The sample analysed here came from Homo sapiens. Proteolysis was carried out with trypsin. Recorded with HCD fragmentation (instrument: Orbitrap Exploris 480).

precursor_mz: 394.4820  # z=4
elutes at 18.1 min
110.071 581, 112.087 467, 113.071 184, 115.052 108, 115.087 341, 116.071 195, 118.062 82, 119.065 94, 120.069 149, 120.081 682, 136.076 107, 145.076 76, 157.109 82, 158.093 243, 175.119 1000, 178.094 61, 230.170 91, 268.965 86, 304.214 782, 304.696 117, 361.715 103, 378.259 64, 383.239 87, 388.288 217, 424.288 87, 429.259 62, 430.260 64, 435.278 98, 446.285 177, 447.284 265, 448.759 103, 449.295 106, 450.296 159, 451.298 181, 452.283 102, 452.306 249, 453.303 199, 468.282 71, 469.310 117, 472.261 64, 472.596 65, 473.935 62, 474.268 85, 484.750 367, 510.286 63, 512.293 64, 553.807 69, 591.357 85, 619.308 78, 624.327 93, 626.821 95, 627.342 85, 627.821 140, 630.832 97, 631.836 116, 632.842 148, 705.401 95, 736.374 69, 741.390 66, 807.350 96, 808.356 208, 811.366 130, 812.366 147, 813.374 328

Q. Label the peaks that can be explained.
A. y1 = 175.119, y2++ = 304.214, b1 = 452.283, b2++ = 304.696, b3++ = 361.715, b5++ = 484.750, y1-H2O = 157.109, y1-NH3 = 158.093, y6-NH3++ = 553.807, b2-NH3 = 591.357, b3-NH3 = 705.401, a1 = 424.288, imm(R-NH3) = 112.087, imm(F) = 120.081

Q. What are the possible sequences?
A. [+304.2071]-FRNMDK[+304.2071]R (very strong, 98%)

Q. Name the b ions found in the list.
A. b1, b2, b3 and b5.

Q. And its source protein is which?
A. Actin-related protein 2/3 complex subunit 1A (ARPC1A, Q92747), residues 303 to 309.

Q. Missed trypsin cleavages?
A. Missed cleavages: 2; C-terminal to R2 and K6.